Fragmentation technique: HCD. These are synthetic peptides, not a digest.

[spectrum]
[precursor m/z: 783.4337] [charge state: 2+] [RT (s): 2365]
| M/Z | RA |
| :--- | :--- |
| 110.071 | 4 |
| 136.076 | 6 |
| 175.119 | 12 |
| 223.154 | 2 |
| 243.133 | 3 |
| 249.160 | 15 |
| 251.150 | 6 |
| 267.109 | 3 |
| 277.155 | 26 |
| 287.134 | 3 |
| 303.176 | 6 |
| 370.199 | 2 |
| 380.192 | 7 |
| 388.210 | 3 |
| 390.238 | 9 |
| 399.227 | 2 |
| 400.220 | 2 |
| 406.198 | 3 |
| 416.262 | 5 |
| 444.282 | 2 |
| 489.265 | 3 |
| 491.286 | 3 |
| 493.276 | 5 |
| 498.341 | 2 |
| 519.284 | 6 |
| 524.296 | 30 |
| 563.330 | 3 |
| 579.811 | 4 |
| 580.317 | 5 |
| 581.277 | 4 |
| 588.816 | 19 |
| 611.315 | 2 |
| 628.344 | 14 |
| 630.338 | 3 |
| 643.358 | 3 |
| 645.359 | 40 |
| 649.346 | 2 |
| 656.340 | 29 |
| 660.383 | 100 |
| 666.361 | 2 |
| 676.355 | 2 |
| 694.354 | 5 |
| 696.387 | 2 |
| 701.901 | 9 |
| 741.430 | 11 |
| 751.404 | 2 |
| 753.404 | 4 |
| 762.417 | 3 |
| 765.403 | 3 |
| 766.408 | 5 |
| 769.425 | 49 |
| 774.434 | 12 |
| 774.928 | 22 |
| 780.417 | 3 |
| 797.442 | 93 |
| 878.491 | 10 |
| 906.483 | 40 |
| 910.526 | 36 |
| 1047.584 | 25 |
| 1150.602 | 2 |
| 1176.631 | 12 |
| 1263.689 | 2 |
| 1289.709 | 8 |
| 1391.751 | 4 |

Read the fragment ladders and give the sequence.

Precursor record: m/z 783.4337 | charge 2+ | neutral mass 1564.853 Da.

y series | from C-terminus | start H2O + H+ (19.018):
y1 175.119: +156.101 = R
y2 303.176: +128.057 = Q
y3 416.262: +113.086 = L/I
y4 563.330: +147.068 = F
y5 660.383: +97.053 = P
y6 797.442: +137.059 = H
y7 910.526: +113.084 = L/I
y8 1047.584: +137.058 = H
y9 1176.631: +129.047 = E
y10 1289.709: +113.078 = L/I
Delta mass, final y ion to intact peptide (MH+): 276.15 = maybe L/I + Y; order not shown

For the b series, read from the N-terminus and start from a proton (1.007):
b2 277.155: +276.148 = maybe L/I + Y; order not shown
b3 390.238: +113.083 = L/I
b4 519.284: +129.046 = E
b5 656.340: +137.056 = H
b6 769.425: +113.085 = L/I
b7 906.483: +137.058 = H
b9 1150.602: +244.119 = maybe F + P, or L/I + M; order not shown
b10 1263.689: +113.087 = L/I
b11 1391.751: +128.062 = Q
Beyond the last b ion, up to the whole peptide (MH+, less water): 156.10 = R

Together the steps give <gap 276.148>LEHLHPFLQR, with each open stretch written as its mass. Leu and Ile weigh the same, so both are written L.

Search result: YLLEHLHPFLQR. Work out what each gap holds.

YL weighs 276.147, for the gap of 276.148.
Calculated mass 1564.851 Da; observed 1564.853 Da.

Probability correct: 99%
Peaks accounted for: y1 = 175.12, y2 = 303.18, y3 = 416.26, y4 = 563.33, y5 = 660.38, y6 = 797.44, y6++ = 399.23, y7 = 910.53, y8 = 1047.58, y8++ = 524.30, y9 = 1176.63, y9++ = 588.82, y10 = 1289.71, y10++ = 645.36, y11++ = 701.90, b2 = 277.16, b3 = 390.24, b4 = 519.28, b5 = 656.34, b6 = 769.43, b7 = 906.48, b9 = 1150.60, b10 = 1263.69, b11 = 1391.75, y5-NH3 = 643.36, y6-NH3 = 780.42, y9-H2O++ = 579.81, a2 = 249.16, a4 = 491.29, a5 = 628.34, a6 = 741.43, a7 = 878.49, precursor-H2O++ = 774.43, HL-CO internal = 223.15, LE internal = 243.13, HL internal = 251.15, EH internal = 267.11, LEH internal = 380.19, HLH internal = 388.21, LLEH internal = 493.28, imm(H) = 110.07, imm(Y) = 136.08, y9-H2O++ isotope = 580.32, precursor-H2O++ isotope = 774.93